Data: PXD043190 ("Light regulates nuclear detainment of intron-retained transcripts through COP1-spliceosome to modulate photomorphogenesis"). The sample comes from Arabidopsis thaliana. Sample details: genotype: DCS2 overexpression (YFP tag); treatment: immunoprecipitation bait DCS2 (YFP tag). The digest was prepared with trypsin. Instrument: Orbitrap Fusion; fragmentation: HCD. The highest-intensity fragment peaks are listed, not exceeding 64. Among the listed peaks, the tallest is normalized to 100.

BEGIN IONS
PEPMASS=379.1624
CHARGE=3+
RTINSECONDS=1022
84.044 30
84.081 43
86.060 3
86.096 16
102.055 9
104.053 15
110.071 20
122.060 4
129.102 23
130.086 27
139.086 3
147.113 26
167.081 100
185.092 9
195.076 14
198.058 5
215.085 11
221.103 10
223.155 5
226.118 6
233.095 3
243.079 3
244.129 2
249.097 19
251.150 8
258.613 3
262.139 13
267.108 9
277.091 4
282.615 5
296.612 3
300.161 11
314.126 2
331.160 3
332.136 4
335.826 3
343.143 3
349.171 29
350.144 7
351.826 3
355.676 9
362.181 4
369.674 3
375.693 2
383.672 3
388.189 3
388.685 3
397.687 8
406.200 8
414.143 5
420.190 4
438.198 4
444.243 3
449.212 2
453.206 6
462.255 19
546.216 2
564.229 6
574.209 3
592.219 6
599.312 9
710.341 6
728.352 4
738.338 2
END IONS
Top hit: EMM(+15.99)EHLSDK
How sure: 98%
Not ruled out: none
Modifications: oxidation on M3
Error: -2.8 ppm
Bonds covered: 7 of 8
Protein: DEAD-box ATP-dependent RNA helicase 35 (RH35, Q9LU46)
Position in protein: 80-88
Annotated peaks:
immonium E-H2O 84.044
immonium K-NH3 84.081
immonium L/I 86.096
a1 102.055
immonium M 104.053
immonium H 110.071
y1-H2O 129.102
y1-NH3 130.086
y1 147.113
a2 233.095
b2-H2O 243.079
y2-H2O 244.129
y2 262.139
y5++ 300.161
y3-H2O 331.160
y3 349.171
y6-H2O++ 355.676
y7-CH4SO++ 406.200
M(+15.99)EH internal 414.143
y7++ 438.198
y4-H2O 444.243
HLSD internal 453.206
y4 462.255
y5 599.312
y6-H2O 710.341
y6 728.352